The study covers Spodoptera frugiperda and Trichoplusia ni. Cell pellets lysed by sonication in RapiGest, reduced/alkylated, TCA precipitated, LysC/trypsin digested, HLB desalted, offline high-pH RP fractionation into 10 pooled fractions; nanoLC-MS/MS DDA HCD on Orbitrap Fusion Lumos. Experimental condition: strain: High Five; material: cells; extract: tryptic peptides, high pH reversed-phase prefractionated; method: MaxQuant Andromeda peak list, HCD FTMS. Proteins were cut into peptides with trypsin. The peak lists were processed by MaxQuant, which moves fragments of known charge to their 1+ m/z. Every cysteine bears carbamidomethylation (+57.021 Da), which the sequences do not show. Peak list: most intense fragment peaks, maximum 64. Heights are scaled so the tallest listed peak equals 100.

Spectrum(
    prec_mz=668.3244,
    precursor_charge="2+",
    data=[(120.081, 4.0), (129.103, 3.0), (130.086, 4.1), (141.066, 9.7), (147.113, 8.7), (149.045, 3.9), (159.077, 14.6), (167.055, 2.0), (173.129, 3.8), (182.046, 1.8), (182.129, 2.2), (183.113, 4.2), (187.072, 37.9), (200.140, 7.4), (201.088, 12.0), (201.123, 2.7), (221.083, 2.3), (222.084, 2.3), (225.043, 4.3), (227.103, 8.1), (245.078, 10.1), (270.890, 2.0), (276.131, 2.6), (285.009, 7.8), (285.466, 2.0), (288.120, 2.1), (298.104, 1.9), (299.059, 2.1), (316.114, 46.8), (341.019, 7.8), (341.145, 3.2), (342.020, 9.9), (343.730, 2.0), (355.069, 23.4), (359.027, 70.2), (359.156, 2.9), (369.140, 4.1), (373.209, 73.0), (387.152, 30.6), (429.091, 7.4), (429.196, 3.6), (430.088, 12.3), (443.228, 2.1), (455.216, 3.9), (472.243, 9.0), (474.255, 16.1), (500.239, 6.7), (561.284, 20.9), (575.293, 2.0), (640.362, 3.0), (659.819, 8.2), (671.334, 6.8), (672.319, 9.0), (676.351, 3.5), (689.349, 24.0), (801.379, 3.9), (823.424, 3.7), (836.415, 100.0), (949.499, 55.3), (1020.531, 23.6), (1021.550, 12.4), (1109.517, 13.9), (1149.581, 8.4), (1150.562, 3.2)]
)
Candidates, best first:
  ADEALFQSTPEK | near certain
Elemental formula: C58H90N14O22; Calculated mass: 1334.6354 Da; Precursor error: -0.9 ppm; Matched intensity: 68%; Backbone bonds with an ion: 9 of 11; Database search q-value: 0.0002; Protein: SWI/SNF-related matrix-associated actin-dependent regulator of chromatin subfamily B member 1-A isoform X1 (LOC113503098, A0A7E5WKR5); Precursor neutral mass: 1334.634 Da
Ion assignments: imm. F = 120.08 | y1-H2O = 129.10 | y1-NH3 = 130.09 | y1 = 147.11 | a2 = 159.08 | b2 = 187.07 | int(EA) = 201.09 | int(PE) = 227.10 | int(DE) = 245.08 | a3 = 288.12 | b3-H2O = 298.10 | b3 = 316.11 | a4 = 359.16 | b4-H2O = 369.14 | y3 = 373.21 | b4 = 387.15 | int(DEAL) = 429.20 | a5 = 472.24 | y4 = 474.26 | b5 = 500.24 | y5 = 561.28 | y10 2+ = 575.29 | y6-H2O = 671.33 | y6-NH3 = 672.32 | y6 = 689.35 | y7 = 836.42 | y8 = 949.50 | y9 = 1020.53 | y10 = 1149.58